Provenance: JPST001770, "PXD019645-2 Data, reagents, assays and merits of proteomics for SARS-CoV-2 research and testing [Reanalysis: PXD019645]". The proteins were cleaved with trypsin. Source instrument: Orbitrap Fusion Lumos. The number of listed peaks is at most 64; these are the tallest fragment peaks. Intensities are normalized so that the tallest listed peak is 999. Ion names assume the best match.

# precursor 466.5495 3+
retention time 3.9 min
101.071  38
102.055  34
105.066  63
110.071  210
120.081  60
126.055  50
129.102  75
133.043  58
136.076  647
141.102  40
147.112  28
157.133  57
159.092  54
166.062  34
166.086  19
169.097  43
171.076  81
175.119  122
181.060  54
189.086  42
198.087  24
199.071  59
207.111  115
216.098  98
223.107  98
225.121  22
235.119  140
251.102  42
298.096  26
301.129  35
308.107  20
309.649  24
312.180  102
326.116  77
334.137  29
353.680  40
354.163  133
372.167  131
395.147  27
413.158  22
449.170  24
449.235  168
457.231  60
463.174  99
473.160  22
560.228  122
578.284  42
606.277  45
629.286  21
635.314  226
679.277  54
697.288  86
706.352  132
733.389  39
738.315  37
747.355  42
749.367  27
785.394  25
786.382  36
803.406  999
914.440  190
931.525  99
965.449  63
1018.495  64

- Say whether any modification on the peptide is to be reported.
  The answer is no.

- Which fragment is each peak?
  101.07: immonium Q | 102.06: a1 | 110.07: immonium H | 136.08: immonium Y | 141.10: int. PA-CO | 159.09: immonium W | 169.10: int. PA | 175.12: y1 | 189.09: a2 | 198.09: int. SQ-H2O | 199.07: b2-H2O | 216.10: int. SQ | 223.11: int. SY-CO | 225.12: y3²⁺ | 251.10: int. SY | 309.65: y4-NH3²⁺ | 312.18: y2 | 353.68: y5²⁺ | 449.17: b4-H2O | 449.24: y3 | 635.31: y4 | 706.35: y5 | 786.38: y6-NH3 | 803.41: y6 | 914.44: y7-NH3 | 1018.50: y8

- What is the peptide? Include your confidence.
  #1 ESYSQPAWHHR (prob. 0.99)